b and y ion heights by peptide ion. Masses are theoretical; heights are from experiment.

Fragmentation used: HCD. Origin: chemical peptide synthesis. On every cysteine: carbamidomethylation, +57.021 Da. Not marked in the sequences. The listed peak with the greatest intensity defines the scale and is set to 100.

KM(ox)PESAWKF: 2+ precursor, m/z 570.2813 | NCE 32
166.086 / 10% [y1], 276.138 / 34% [b2], 294.181 / 43% [y2], 432.716 / 4% [y7(2+)], 480.261 / 11% [y3]
502.233 / 4% [b4], 506.234 / 4% [y8(2+)], 551.298 / 4% [y4], 589.265 / 3% [b5], 638.330 / 10% [y5]
660.302 / 24% [b6], 767.372 / 4% [y6], 846.381 / 51% [b7], 864.425 / 100% [y7], 974.476 / 3% [b8]
1011.460 / 12% [y8]

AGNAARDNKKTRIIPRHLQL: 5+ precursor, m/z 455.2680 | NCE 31
129.066 / 49% [b2], 132.102 / 66% [y1], 243.109 / 13% [b3], 260.160 / 9% [y2], 271.146 / 6% [b6(2+)]
510.303 / 8% [y4], 536.309 / 30% [b15(3+)], 539.674 / 30% [y13(3+)], 623.891 / 13% [y10(2+)], 634.029 / 63% [b17(3+)]
653.729 / 45% [y16(3+)], 671.724 / 100% [b18(3+)], 677.408 / 58% [y17(3+)], 687.938 / 15% [y11(2+)], 763.457 / 9% [y6]

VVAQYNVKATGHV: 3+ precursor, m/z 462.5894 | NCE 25
118.086 / 1% [y1], 199.144 / 16% [b2], 255.145 / 1% [y2], 270.181 / 1% [b3], 306.677 / 1% [y6(2+)]
312.167 / 1% [y3], 356.211 / 1% [y7(2+)], 398.240 / 1% [b4], 413.214 / 2% [y4], 484.251 / 3% [y5]
494.764 / 9% [y9(2+)], 558.793 / 7% [y10(2+)], 594.312 / 100% [y11(2+)], 612.346 / 4% [y6], 634.841 / 1% [b12(2+)]
643.846 / 17% [y12(2+)], 675.346 / 1% [b6], 711.415 / 2% [y7], 825.458 / 3% [y8], 988.521 / 5% [y9]
1116.580 / 1% [y10]

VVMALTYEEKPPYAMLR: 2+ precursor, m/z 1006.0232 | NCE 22
175.119 / 11% [y1], 401.222 / 13% [b4], 419.243 / 10% [y3], 514.306 / 13% [b5], 615.353 / 13% [b6]
805.916 / 13% [y13(2+)], 841.435 / 14% [y14(2+)], 847.449 / 100% [y7], 906.955 / 18% [y15(2+)], 907.459 / 24% [b8]
1036.502 / 15% [b9], 1104.587 / 22% [y9], 1164.597 / 13% [b10], 1233.630 / 17% [y10], 1396.693 / 11% [y11]
1497.741 / 18% [y12]

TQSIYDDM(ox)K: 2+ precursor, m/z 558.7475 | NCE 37
147.113 / 14% [y1], 230.114 / 100% [b2], 294.148 / 76% [y2], 317.146 / 24% [b3], 344.136 / 2% [y5(2+)]
409.175 / 29% [y3], 524.202 / 31% [y4], 687.265 / 53% [y5], 800.349 / 13% [y6], 887.382 / 33% [y7]

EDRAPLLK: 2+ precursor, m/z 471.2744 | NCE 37
147.113 / 66% [y1], 236.611 / 4% [b4(2+)], 245.077 / 1% [b2], 260.197 / 24% [y2], 285.138 / 32% [b5(2+)]
341.680 / 2% [b6(2+)], 349.240 / 4% [y6(2+)], 373.281 / 2% [y3], 401.178 / 21% [b3], 406.753 / 3% [y7(2+)]
470.334 / 4% [y4], 472.215 / 51% [b4], 541.371 / 2% [y5], 569.268 / 7% [b5], 682.352 / 100% [b6]
697.472 / 1% [y6], 795.436 / 19% [b7]

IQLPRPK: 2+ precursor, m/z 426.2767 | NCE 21
147.113 / 1% [y1], 242.150 / 88% [b2], 244.166 / 2% [y2], 304.698 / 1% [b5(2+)], 305.705 / 2% [y5(2+)]
355.234 / 22% [b3], 369.735 / 18% [y6(2+)], 400.267 / 1% [y3], 497.319 / 80% [y4], 608.388 / 3% [b5]
610.404 / 100% [y5], 738.462 / 13% [y6]

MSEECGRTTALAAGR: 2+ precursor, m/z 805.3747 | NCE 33
175.119 / 51% [y1], 219.080 / 15% [b2], 232.140 / 14% [y2], 303.178 / 21% [y3], 348.122 / 15% [b3]
374.215 / 33% [y4], 477.165 / 16% [b4], 487.299 / 31% [y5], 558.336 / 22% [y6], 567.296 / 99% [y11(2+)]
631.817 / 100% [y12(2+)], 659.383 / 36% [y7], 760.431 / 63% [y8], 850.318 / 17% [b7], 1123.451 / 32% [b10]
1236.535 / 16% [b11], 1307.572 / 24% [b12], 1378.609 / 21% [b13], 1435.630 / 40% [b14]

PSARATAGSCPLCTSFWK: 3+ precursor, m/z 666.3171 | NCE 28
147.113 / 20% [y1], 185.092 / 7% [b2], 333.192 / 12% [y2], 356.690 / 8% [b8(2+)], 400.206 / 16% [b9(2+)]
414.689 / 5% [y6(2+)], 480.222 / 46% [b10(2+)], 519.758 / 100% [y8(2+)], 528.748 / 9% [b11(2+)], 567.293 / 13% [y4]
584.315 / 6% [b6], 585.290 / 11% [b12(2+)], 599.773 / 15% [y9(2+)], 655.352 / 13% [b7], 668.340 / 23% [y5]
712.374 / 20% [b8], 799.406 / 43% [b9], 828.371 / 45% [y6], 906.930 / 6% [y16(2+)], 941.455 / 20% [y7]
950.446 / 9% [y17(2+)], 959.436 / 36% [b10], 1038.508 / 100% [y8], 1169.573 / 4% [b12]

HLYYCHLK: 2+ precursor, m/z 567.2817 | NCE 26
147.113 / 7% [y1], 251.150 / 70% [b2], 260.197 / 9% [y2], 397.256 / 3% [y3], 414.214 / 8% [b3]
437.687 / 30% [b6(2+)], 494.229 / 17% [b7(2+)], 498.752 / 5% [y7(2+)], 557.286 / 5% [y4], 577.277 / 2% [b4]
720.350 / 14% [y5], 737.308 / 13% [b5], 874.366 / 13% [b6], 883.413 / 100% [y6], 987.451 / 6% [b7]
996.497 / 36% [y7]

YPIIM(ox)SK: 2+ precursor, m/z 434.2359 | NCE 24
147.113 / 1% [y1], 234.145 / 1% [y2], 261.123 / 9% [b2], 304.178 / 2% [y5(2+)], 352.704 / 100% [y6(2+)]
374.207 / 2% [b3], 381.180 / 4% [y3], 487.292 / 1% [b4], 494.264 / 15% [y4], 607.348 / 27% [y5]
634.327 / 1% [b5], 704.401 / 26% [y6], 721.359 / 1% [b6]

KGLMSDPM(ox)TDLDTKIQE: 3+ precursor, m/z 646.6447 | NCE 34
148.060 / 45% [y1], 186.124 / 3% [b2], 276.119 / 10% [y2], 299.208 / 7% [b3], 365.184 / 9% [b7(2+)]
430.248 / 10% [b4], 438.701 / 4% [b8(2+)], 517.298 / 11% [y4], 618.346 / 18% [y5], 632.307 / 100% [b6]
653.813 / 4% [y11(2+)], 729.360 / 16% [b7], 733.373 / 20% [y6], 775.365 / 5% [b14(2+)], 846.457 / 9% [y7]
876.395 / 7% [b8], 961.484 / 4% [y8], 1062.531 / 5% [y9]

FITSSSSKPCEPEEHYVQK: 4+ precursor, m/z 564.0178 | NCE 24
147.113 / 1% [y1], 261.160 / 18% [b2], 275.171 / 1% [y2], 337.685 / 1% [y5(2+)], 362.207 / 3% [b3]
402.206 / 1% [y6(2+)], 472.547 / 1% [y11(3+)], 515.245 / 7% [y12(3+)], 515.254 / 7% [y8(2+)], 536.271 / 1% [b5]
537.303 / 1% [y4], 544.256 / 1% [y13(3+)], 573.267 / 2% [y14(3+)], 602.277 / 9% [y15(3+)], 631.288 / 15% [y16(3+)]
660.300 / 1% [b17(3+)], 664.970 / 100% [y17(3+)], 674.362 / 1% [y5], 702.665 / 4% [y18(3+)], 702.986 / 5% [b18(3+)]
708.317 / 4% [y11(2+)], 815.880 / 1% [y13(2+)], 859.396 / 3% [y14(2+)], 902.912 / 10% [y15(2+)], 946.428 / 3% [y16(2+)]
1029.500 / 1% [y8]